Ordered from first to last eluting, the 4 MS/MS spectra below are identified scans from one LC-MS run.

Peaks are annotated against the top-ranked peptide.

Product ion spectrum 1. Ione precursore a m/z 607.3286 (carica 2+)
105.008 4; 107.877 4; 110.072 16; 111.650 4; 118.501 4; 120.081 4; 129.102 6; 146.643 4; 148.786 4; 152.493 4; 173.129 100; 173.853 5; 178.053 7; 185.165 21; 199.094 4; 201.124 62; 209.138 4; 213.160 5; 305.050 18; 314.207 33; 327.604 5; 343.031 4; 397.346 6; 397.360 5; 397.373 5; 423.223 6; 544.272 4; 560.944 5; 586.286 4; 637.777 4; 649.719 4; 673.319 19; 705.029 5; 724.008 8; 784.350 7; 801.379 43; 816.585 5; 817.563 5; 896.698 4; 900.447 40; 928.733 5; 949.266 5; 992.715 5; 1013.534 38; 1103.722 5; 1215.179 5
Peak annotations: 423.223 [y3], 586.286 [y4], 673.319 [y5], 801.379 [y6], 900.447 [y7], 1013.534 [y8], 201.124 [b2], 314.207 [b3], 129.102 [y1-H2O], 784.350 [y6-NH3], 173.129 [a2], 185.165 [int. LV-CO], 213.160 [int. LV], 120.081 [Imm-F]
Matches:
1. SLLVQSYFEK - very high
Modified residues: none
Monoisotopic mass: 1212.6390 Da
From protein: Zinc finger protein 100 (ZNF100, Q8IYN0)
Precursor neutral mass: 1212.643 Da

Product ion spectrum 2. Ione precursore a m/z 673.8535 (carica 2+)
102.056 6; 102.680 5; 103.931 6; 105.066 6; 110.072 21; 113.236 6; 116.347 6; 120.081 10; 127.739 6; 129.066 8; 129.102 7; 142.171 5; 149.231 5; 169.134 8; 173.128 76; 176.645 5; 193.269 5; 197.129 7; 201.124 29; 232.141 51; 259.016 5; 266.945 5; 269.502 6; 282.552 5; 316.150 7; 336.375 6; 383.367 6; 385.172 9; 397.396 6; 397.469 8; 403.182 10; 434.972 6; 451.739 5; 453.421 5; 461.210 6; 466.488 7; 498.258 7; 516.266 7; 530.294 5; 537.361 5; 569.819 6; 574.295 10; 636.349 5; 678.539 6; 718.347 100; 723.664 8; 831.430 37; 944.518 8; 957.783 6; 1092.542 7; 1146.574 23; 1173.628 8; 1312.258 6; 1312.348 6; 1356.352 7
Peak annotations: 232.141 [y2], 461.210 [y4], 574.295 [y5], 718.347 [y7], 831.430 [y8], 944.518 [y9], 1146.574 [y11], 201.124 [b2], 403.182 [b4], 516.266 [b5], 385.172 [b4-H2O], 498.258 [b5-H2O], 173.128 [a2], 316.150 [int. ISD]
Matches:
1. SISDLIGSLNN[Deamidated]GR - very high
Modified residues: deamidation on N11
Monoisotopic mass: 1345.6838 Da
From protein: DNA repair endonuclease XPF (ERCC4, Q92889)
Precursor neutral mass: 1345.692 Da

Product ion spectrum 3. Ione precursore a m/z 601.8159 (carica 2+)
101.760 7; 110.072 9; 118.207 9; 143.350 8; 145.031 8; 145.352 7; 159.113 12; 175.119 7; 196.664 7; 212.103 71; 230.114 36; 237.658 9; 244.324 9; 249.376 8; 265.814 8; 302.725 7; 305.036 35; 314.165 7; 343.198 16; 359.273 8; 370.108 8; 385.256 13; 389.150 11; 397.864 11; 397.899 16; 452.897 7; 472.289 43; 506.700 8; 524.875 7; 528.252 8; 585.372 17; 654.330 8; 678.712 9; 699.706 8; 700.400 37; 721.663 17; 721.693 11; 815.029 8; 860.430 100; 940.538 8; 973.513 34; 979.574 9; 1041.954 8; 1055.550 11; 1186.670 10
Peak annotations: 175.119 [y1], 385.256 [y3], 472.289 [y4], 585.372 [y5], 700.400 [y6], 860.430 [y7], 973.513 [y8], 230.114 [b2], 343.198 [b3], 1055.550 [y9-NH3], 212.103 [b2-H2O], 389.150 [int. IC[Carbamidomethyl]D]
Matches:
1. [Carbamyl]-SVIC[Carbamidomethyl]DISPLR - very high
Modified residues: carbamylation on the N-terminus and carbamidomethylation on C4
Monoisotopic mass: 1201.6125 Da
From protein: Transcription factor 20 (TCF20, Q9UGU0)
Precursor neutral mass: 1201.617 Da

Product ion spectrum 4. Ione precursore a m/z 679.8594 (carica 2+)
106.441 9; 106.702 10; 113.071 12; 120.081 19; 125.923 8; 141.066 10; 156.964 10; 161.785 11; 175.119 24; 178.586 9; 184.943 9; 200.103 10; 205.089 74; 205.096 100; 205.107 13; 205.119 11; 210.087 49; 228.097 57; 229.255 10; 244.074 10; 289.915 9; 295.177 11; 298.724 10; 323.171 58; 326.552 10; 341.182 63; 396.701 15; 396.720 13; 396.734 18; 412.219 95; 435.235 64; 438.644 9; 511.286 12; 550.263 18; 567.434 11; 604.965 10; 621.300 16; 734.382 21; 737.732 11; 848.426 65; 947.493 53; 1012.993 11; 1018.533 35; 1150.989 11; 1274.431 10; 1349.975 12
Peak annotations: 175.119 [y1], 435.235 [y3], 550.263 [y4], 621.300 [y5], 734.382 [y6], 848.426 [y7], 947.493 [y8], 1018.533 [y9], 141.066 [b1], 228.097 [b2], 341.182 [b3], 412.219 [b4], 511.286 [b5], 210.087 [b2-H2O], 323.171 [b3-H2O], 113.071 [a1], 200.103 [a2]
Matches:
1. [Carbamyl]-PSLAVNLADPYR - very high
Modified residues: carbamylation on the N-terminus
Monoisotopic mass: 1357.6990 Da
From protein: Transcription factor JunB (JUNB, P17275)
Precursor neutral mass: 1357.704 Da

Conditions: This one is from Homo sapiens. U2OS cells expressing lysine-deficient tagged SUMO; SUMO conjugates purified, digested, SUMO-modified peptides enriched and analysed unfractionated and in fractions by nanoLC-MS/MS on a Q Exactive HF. Experimental condition: strain: U2OS; material: cells; method: Q Exactive HF; fraction: F3. The sample was digested using trypsin. Fragmentation was done with HCD.